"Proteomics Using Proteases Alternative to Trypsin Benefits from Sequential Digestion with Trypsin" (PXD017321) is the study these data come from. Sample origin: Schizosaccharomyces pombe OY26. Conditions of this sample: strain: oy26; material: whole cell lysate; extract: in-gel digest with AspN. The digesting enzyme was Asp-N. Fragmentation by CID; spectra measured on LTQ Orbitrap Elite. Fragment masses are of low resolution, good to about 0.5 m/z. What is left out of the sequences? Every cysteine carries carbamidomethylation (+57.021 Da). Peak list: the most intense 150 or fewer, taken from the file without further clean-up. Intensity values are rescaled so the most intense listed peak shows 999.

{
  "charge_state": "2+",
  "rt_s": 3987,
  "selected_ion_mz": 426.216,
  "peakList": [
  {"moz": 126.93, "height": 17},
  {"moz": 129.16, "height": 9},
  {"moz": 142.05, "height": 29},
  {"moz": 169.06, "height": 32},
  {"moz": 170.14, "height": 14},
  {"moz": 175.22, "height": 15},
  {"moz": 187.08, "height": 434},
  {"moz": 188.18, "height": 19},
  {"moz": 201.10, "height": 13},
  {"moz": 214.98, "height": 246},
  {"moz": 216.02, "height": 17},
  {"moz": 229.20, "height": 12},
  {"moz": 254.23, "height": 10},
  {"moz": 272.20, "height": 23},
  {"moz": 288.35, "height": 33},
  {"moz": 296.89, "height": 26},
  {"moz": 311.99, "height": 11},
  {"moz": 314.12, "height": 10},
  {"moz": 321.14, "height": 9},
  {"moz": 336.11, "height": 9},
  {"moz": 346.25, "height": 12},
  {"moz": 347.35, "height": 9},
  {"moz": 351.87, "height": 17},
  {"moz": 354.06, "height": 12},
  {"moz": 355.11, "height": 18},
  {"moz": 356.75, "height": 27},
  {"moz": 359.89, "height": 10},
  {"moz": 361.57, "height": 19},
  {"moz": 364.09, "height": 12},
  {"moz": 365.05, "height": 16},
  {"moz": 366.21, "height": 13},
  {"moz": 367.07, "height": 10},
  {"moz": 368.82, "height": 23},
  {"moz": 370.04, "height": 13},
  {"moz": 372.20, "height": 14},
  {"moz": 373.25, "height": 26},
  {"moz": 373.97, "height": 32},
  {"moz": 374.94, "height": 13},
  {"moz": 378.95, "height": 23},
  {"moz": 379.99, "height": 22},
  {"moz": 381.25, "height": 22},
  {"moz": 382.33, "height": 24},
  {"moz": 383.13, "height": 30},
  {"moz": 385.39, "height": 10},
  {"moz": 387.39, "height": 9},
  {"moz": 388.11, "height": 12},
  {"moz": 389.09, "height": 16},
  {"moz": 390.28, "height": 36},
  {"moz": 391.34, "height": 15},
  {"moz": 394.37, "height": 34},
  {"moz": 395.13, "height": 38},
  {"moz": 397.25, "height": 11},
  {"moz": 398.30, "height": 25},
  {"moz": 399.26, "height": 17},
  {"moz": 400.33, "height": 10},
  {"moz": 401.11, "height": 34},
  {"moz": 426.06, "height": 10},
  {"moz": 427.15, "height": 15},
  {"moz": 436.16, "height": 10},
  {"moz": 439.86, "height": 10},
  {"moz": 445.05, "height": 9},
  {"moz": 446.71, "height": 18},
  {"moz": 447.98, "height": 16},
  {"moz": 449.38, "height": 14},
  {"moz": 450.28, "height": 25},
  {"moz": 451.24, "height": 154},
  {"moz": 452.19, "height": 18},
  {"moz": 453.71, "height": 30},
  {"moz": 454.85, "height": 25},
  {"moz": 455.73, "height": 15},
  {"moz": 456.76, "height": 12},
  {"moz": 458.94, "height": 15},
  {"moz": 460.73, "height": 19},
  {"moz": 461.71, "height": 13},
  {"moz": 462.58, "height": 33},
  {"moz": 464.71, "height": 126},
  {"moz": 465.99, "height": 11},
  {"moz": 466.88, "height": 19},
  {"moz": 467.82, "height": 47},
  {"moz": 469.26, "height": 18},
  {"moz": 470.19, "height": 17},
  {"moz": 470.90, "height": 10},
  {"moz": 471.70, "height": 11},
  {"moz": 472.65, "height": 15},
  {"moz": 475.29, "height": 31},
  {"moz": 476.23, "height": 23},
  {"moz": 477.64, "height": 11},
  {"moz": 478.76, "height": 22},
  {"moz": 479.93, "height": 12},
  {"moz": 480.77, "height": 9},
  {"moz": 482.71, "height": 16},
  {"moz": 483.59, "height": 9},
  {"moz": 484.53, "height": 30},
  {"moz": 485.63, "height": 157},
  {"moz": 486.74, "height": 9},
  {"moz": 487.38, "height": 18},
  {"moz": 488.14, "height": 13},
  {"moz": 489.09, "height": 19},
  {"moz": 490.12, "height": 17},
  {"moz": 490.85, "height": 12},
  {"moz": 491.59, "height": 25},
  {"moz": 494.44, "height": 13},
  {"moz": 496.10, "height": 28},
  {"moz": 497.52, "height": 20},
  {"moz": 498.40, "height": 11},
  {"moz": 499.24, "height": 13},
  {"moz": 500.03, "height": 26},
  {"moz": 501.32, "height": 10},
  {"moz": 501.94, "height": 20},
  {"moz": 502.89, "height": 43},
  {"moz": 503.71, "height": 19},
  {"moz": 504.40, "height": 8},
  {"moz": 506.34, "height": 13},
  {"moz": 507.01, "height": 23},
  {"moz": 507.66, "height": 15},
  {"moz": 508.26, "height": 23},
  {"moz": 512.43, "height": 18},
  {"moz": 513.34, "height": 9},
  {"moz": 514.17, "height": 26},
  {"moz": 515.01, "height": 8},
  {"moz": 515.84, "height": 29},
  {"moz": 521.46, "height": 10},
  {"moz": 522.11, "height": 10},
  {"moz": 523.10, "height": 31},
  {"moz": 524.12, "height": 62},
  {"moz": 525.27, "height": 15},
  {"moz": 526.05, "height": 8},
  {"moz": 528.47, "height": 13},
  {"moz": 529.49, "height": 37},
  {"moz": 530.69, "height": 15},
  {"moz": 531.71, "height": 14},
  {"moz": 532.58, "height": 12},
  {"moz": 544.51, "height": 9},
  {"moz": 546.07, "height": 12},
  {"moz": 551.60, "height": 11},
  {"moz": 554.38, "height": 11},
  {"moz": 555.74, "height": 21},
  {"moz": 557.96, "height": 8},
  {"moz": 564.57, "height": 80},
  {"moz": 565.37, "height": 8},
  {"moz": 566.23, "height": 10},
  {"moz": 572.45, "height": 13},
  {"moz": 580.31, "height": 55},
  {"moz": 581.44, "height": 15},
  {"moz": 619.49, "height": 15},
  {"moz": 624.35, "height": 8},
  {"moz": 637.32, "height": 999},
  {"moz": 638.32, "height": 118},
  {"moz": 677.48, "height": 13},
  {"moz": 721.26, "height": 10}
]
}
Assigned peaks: y3 +YLR 451.24; y4 +E 580.31; y5 +G 637.32; b2 +DV 214.98; b3 +G 272.20; b4 +E 401.11; b4-18 383.13; a2 187.08; y3+i 452.19; y4+i 581.44; y5+i 638.32
Best candidate: DVGEYLR, probability 99%
Monoisotopic mass: 850.4185 Da | Explained intensity: 44% | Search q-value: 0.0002 | Observed mass: 850.417 Da | Residues the ladder does not order: D1-V2, Y5-R7